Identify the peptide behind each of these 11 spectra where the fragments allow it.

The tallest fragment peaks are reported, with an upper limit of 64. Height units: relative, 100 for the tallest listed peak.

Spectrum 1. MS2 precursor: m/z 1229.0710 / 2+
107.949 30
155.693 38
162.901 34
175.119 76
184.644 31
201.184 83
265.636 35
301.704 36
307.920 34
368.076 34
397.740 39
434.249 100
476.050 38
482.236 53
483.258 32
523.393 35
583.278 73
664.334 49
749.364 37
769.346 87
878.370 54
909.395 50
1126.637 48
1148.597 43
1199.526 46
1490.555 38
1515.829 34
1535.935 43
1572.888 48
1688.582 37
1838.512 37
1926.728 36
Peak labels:
175.119	y1
434.249	b1
482.236	y4
583.278	y5
664.334	b3
769.346	y7
What it could be:
* (+304.21)-ETEK(+304.21)YTM(+15.99)T(+79.97)GETGSYR | 40%
* (+304.21)-ETEK(+304.21)YT(+79.97)M(+15.99)TGETGSYR | 20%
* (+304.21)-ETEK(+304.21)Y(+79.97)TM(+15.99)TGETGSYR | 15%
* (+304.21)-ET(+79.97)EK(+304.21)YTM(+15.99)TGETGSYR | 10%
Protein: Protein kinase domain-containing protein (PTTT1_LOCUS21391, A0A8J9X275)

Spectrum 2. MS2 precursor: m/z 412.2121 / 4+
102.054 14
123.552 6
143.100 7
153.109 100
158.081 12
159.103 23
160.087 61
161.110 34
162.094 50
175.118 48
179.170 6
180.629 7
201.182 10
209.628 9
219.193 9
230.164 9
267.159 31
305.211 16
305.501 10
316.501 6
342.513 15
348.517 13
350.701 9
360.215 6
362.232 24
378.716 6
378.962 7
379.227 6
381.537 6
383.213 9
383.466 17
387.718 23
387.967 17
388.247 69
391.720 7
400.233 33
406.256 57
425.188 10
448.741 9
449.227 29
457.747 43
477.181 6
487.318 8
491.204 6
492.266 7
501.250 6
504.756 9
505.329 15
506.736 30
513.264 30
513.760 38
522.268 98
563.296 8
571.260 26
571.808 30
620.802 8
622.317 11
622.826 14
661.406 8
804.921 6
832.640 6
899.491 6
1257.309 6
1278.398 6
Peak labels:
102.054	E immonium
175.118	y1
209.628	y3^2+
305.211	cleaved tag
350.701	y6-H3PO4^2+
387.718	parent-H3PO4^4+
387.967	parent-H3PO4^4+ isotope
400.233	y7-H3PO4^2+
406.256	b1
449.227	y7^2+
457.747	y8-H3PO4^2+
487.318	b2-H2O
505.329	b2
506.736	y8^2+
522.268	y9-H3PO4^2+
571.260	y9^2+
571.808	y10-H3PO4^2+
620.802	y10^2+
What it could be:
* (+304.21)-TVEDVGRS(+79.97)SRR | 95%
Mods: an iTRAQ 8-plex tag on the N-terminus and phosphorylation on S8; Bond coverage: 6 of 10; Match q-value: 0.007; Order not shown by the fragments: V5-S8, S9-R10

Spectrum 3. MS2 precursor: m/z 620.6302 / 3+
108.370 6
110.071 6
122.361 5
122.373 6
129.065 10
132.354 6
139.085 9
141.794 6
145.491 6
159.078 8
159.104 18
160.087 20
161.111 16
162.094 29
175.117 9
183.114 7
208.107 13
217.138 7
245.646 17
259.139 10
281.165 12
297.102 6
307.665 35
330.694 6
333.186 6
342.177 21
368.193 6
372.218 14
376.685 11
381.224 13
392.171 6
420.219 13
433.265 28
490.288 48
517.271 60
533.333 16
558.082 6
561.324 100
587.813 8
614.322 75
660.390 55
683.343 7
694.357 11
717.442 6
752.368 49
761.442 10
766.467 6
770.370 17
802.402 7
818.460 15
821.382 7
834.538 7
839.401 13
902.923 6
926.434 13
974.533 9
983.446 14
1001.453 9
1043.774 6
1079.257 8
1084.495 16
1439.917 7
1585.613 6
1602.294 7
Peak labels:
129.065	int GA
175.117	y1
259.139	y5^2+
307.665	y6^2+
333.186	y3
342.177	y7-H3PO4^2+
420.219	y4
433.265	b1
490.288	b2
517.271	y5
533.333	a3
561.324	b3
614.322	y6
660.390	b4
683.343	y7-H3PO4
761.442	b5
770.370	y8-H3PO4
818.460	b6
1001.453	y11-H3PO4
What it could be:
* (+304.21)-QGAVTGSSSS(+79.97)PPSTGR | 95%
Mods: an iTRAQ 8-plex tag on the N-terminus and phosphorylation on S10; Bond coverage: 11 of 15; Protein: CUE domain-containing protein (PTTT1_LOCUS3880, A0A8J9RYQ3); Order not shown by the fragments: S7-S10, T14-G15

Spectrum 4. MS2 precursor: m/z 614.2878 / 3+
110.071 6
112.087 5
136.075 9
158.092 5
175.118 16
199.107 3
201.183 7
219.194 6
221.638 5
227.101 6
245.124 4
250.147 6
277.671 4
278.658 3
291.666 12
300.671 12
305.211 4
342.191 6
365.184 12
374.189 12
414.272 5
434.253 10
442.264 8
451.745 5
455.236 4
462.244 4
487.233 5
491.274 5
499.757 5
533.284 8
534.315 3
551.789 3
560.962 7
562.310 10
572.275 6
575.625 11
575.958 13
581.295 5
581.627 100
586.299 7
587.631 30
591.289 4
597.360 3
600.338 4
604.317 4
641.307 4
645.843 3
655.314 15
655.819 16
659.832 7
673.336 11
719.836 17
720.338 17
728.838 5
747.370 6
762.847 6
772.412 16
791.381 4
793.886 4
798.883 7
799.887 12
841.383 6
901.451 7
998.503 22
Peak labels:
112.087	R-NH3 immonium
136.075	Y immonium
158.092	y1-NH3
175.118	y1
245.124	y2-NH3
305.211	cleaved tag
434.253	b1
491.274	b2
534.315	a3
551.789	b8^2+
562.310	b3
572.275	y4
581.627	parent-H3PO4^3+
586.299	b9-H3PO4^2+
591.289	y10-H3PO4^2+
655.314	y12-H3PO4^2+
655.819	y12-H3PO4^2+ isotope
659.832	b10-H3PO4^2+
841.383	y7-H3PO4
What it could be:
* (+304.21)-EGAPSRAES(+79.97)FYSR | 99%
Mods: an iTRAQ 8-plex tag on the N-terminus and phosphorylation on S9; Bond coverage: 6 of 12; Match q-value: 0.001; Protein: MYND-type domain-containing protein (PTTT1_LOCUS35208, A0A8J9SBR7); Order not shown by the fragments: P4-E8, F10-S12

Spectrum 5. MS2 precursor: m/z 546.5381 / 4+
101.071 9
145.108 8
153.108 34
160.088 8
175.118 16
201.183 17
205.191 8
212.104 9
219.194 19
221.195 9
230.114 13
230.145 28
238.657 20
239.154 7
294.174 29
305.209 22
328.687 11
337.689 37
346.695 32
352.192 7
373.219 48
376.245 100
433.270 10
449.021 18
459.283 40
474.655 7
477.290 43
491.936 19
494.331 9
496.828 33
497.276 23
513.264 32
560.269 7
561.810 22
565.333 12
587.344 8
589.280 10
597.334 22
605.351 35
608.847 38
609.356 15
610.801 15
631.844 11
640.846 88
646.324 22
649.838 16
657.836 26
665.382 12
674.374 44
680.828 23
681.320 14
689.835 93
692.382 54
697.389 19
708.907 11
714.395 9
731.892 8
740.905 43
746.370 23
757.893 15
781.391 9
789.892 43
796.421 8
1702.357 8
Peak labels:
101.071	Q immonium
175.118	y1
230.114	int TQ
305.209	cleaved tag
373.219	y3
376.245	b1
459.283	b2-H2O
477.290	b2
560.269	y6^2+
561.810	y7-H3PO4^2+
587.344	b3-H2O
589.280	y5-H3PO4
597.334	y8-H3PO4^2+
605.351	b3
610.801	y7^2+
640.846	y9-H3PO4^2+
646.324	y8^2+
657.836	y9-CH4SO^2+
674.374	b4-H2O
680.828	y9-H2O^2+
681.320	y9-NH3^2+
689.835	y9^2+
692.382	b4
697.389	y10-H3PO4^2+
740.905	y11-H3PO4^2+
746.370	y10^2+
757.893	y11-CH4SO^2+
781.391	y11-NH3^2+
789.892	y11^2+
What it could be:
* (+304.21)-ATQSLSATK(+304.21)M(+15.99)S(+79.97)PTR | 98%
Mods: an iTRAQ 8-plex tag on the N-terminus, an iTRAQ 8-plex tag on K9, oxidation on M10 and phosphorylation on S11; Bond coverage: 10 of 13; Protein: Uncharacterized protein (PHATRDRAFT_48485, B7G7B1); Order not shown by the fragments: K9-S11, P12-T13

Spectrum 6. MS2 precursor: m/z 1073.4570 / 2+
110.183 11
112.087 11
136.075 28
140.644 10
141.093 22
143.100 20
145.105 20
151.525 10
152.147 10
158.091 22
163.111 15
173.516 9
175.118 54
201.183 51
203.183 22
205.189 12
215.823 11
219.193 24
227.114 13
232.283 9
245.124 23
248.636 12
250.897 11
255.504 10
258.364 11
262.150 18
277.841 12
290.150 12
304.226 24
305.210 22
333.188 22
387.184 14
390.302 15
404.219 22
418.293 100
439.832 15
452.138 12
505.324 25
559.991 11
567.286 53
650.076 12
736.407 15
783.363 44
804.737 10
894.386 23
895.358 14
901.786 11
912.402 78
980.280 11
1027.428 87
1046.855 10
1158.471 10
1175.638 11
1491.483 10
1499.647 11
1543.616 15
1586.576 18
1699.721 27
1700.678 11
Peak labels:
112.087	R-NH3 immonium
136.075	Y immonium
158.091	y1-NH3
175.118	y1
245.124	y2-NH3
262.150	y2
305.210	cleaved tag
333.188	y3
390.302	a1
404.219	y4
418.293	b1
505.324	b2
567.286	y5
736.407	b5
783.363	y7
894.386	y8-H2O
912.402	y8
1027.428	y9
1543.616	y15-H3PO4
What it could be:
* (+304.21)-LSSGSTS(+79.97)DDESEYAASR | 45%
* (+304.21)-LSSGST(+79.97)SDDESEYAASR | 40%
* (+304.21)-LSSGS(+79.97)TSDDESEYAASR | 5%
* (+304.21)-LSS(+79.97)GSTSDDESEYAASR | 5%
Protein: Uncharacterized protein (UNC18, B7FYE7)

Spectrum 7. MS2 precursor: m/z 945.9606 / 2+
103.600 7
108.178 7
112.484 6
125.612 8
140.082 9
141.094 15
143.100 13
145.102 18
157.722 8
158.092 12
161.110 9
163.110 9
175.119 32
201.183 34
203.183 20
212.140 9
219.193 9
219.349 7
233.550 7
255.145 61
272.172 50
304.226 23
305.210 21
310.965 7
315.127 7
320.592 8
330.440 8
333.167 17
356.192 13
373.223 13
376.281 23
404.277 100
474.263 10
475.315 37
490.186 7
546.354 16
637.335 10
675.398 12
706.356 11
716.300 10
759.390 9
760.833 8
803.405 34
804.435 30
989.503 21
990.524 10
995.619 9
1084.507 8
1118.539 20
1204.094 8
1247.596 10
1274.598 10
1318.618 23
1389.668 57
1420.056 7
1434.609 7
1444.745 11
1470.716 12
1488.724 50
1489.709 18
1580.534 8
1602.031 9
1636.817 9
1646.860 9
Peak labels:
158.092	y1-NH3
175.119	y1
255.145	y2-NH3
272.172	y2
305.210	cleaved tag
356.192	y3-NH3
373.223	y3
376.281	a1
404.277	b1
474.263	y4
475.315	b2
546.354	b3
637.335	y5
675.398	b4
706.356	y6-H3PO4
803.405	y7-H3PO4
804.435	b5
989.503	y9-H3PO4
990.524	b7
1118.539	y10-H3PO4
1247.596	y11-H3PO4
1318.618	y12-H3PO4
1389.668	y13-H3PO4
What it could be:
* (+304.21)-VAAEEVSPS(+79.97)YTTPR | 90%
* (+304.21)-VAAEEVS(+79.97)PSYTTPR | 5%
Mods: an iTRAQ 8-plex tag on the N-terminus and phosphorylation on S9; Bond coverage: 11 of 13; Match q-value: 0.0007; Protein: Uncharacterized protein (PHATRDRAFT_42911, B7FQ00); Order not shown by the fragments: V6-S7, P8-S9

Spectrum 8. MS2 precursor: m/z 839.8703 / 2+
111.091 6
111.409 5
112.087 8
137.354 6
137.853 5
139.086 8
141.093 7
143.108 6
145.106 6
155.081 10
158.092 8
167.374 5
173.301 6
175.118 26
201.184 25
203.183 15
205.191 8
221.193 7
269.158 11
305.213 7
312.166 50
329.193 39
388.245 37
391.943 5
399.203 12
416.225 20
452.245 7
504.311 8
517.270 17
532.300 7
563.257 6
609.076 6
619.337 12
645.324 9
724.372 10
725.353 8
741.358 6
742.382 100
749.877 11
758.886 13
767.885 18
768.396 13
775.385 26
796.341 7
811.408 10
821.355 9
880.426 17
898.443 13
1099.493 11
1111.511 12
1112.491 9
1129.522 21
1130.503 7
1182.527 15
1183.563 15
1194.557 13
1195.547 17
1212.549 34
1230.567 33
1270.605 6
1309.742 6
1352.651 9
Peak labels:
112.087	R-NH3 immonium
158.092	y1-NH3
175.118	y1
305.213	cleaved tag
312.166	y3-NH3
329.193	y3
399.203	y4-NH3
416.225	y4
452.245	b1
517.270	y5
532.300	b3-CH4SO
645.324	y7
724.372	y8-H2O
725.353	y8-NH3
742.382	y8
811.408	y9-H3PO4
898.443	y10-H3PO4
1129.522	y13-H3PO4
What it could be:
* (+304.21)-M(+15.99)GSSSS(+79.97)PGATSPGR | 90%
* (+304.21)-M(+15.99)GSSS(+79.97)SPGATSPGR | 5%
Mods: an iTRAQ 8-plex tag on the N-terminus, oxidation on M1 and phosphorylation on S6; Bond coverage: 7 of 13; Protein: Uncharacterized protein (PHATRDRAFT_47373, B7G350); Order not shown by the fragments: G2-S6, G8-A9, P12-G13

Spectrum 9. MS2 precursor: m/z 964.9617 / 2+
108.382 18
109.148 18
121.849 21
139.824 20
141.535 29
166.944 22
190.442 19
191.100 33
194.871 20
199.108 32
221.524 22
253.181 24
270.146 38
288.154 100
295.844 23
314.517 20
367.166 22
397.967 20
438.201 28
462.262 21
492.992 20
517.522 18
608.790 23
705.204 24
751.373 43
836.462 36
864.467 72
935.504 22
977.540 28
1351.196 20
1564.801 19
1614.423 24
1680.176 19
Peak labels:
191.100	y2
270.146	y3-H2O
288.154	y3
864.467	b7
977.540	b8
What it could be:
* (+304.21)-GTGGSSLLEEAPS(+79.97)APTA | 90%
Mods: an iTRAQ 8-plex tag on the N-terminus and phosphorylation on S13; Bond coverage: 4 of 16; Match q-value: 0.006; Protein: Uncharacterized protein (PTTT1_LOCUS34483, A0A8J9T7V8); Order not shown by the fragments: G1-L7, E9-A14, T16-A17

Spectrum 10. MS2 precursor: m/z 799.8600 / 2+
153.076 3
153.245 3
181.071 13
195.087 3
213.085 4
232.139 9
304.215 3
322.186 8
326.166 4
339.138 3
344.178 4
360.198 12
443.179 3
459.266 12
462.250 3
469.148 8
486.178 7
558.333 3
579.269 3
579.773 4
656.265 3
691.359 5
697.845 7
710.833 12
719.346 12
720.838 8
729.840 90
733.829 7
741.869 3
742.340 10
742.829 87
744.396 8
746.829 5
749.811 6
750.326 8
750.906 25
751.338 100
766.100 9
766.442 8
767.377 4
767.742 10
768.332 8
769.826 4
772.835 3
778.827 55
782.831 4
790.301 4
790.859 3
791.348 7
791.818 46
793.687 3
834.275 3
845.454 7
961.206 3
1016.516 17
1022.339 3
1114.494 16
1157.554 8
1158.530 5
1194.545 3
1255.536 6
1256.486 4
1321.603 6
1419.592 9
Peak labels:
213.085	b2-H2O
232.139	y2
326.166	b3-H2O
344.178	b3
360.198	y3
459.266	y4
558.333	y5
744.396	y7
791.348	parent-NH3^2+
845.454	y8
1157.554	y11-H3PO4
1255.536	y11
What it could be:
* (+42.01)-STINS(+79.97)ETGEVVQGR | 85%
Mods: acetylation on the N-terminus and phosphorylation on S5; Bond coverage: 7 of 13; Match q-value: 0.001; Protein: Uncharacterized protein (PTTT1_LOCUS4901, A0A8J9SNK5); Order not shown by the fragments: S1-I3, N4-E6, G8-E9, G13-R14

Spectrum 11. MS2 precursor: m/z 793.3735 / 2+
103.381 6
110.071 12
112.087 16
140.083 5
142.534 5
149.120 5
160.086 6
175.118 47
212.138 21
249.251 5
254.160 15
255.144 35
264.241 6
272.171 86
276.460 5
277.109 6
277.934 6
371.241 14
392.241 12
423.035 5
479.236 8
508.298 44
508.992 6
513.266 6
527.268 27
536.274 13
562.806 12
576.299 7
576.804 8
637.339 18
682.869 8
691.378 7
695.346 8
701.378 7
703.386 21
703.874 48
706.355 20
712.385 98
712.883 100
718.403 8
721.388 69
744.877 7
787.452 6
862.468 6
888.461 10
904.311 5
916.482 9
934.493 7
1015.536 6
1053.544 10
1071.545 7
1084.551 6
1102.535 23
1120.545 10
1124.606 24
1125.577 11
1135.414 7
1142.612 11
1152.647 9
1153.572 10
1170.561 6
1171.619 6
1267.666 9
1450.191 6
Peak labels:
110.071	H immonium
112.087	R-NH3 immonium
175.118	y1
254.160	y2-H2O
255.144	y2-NH3
272.171	y2
371.241	y3
392.241	b1
508.298	y4
637.339	y5
706.355	y6-H3PO4
862.468	y7-H3PO4
What it could be:
* (+304.21)-SM(+15.99)SRS(+79.97)EHVPR | 90%
* (+304.21)-SM(+15.99)S(+79.97)RSEHVPR | 5%
Mods: an iTRAQ 8-plex tag on the N-terminus, oxidation on M2 and phosphorylation on S5; Bond coverage: 6 of 9; Protein: Protein kinase domain-containing protein (PHATR_43968, B5Y4X7); Order not shown by the fragments: M2-S5

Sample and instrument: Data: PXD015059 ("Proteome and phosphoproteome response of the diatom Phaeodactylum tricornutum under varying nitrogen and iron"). Organism: Phaeodactylum tricornutum. The digest was prepared with trypsin. Note that the instrument was LTQ Orbitrap Velos.